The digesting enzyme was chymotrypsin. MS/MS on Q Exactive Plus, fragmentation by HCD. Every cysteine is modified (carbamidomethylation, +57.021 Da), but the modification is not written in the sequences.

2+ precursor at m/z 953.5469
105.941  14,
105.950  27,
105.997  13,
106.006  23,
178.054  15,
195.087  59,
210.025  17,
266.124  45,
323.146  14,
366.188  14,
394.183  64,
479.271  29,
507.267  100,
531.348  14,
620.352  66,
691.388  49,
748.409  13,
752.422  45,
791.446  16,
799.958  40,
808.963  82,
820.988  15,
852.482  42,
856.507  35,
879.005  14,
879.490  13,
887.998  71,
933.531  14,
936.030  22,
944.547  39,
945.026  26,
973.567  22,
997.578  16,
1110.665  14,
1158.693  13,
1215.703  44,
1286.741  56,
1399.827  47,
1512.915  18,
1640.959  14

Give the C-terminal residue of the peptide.
The residue is leucine or isoleucine (L/I).

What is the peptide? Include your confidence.
GHAGAIIAGGKGGAKEKISAL
How sure: almost certain
Alternatives: n/a

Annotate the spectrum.
195.087 (b2); 266.124 (b3); 323.146 (b4); 366.188 (a5); 394.183 (b5); 479.271 (a6); 507.267 (b6); 531.348 (y5); 620.352 (b7); 691.388 (b8); 748.409 (b9); 752.422 (b17^2+); 799.958 (b18-18^2+); 808.963 (b18^2+); 820.988 (y18^2+); 852.482 (b19^2+); 856.507 (y19^2+); 879.490 (b20-17^2+); 887.998 (b20^2+); 933.531 (b11); 944.547 (parent-18^2+); 945.026 (parent-17^2+); 973.567 (y10); 1158.693 (y12); 1215.703 (y13); 1286.741 (y14); 1399.827 (y15); 1512.915 (y16); 1640.959 (y18)

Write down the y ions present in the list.
y5, y10, y12, y13, y14, y15, y16, y18 and y19.

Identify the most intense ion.
The ion b6 gives the peak at m/z 507.267; it corresponds to the first 6 residues (GHAGAI), charge 1+.

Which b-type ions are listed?
b2, b3, b4, b5, b6, b7, b8, b9, b11, b17, b18, b19 and b20.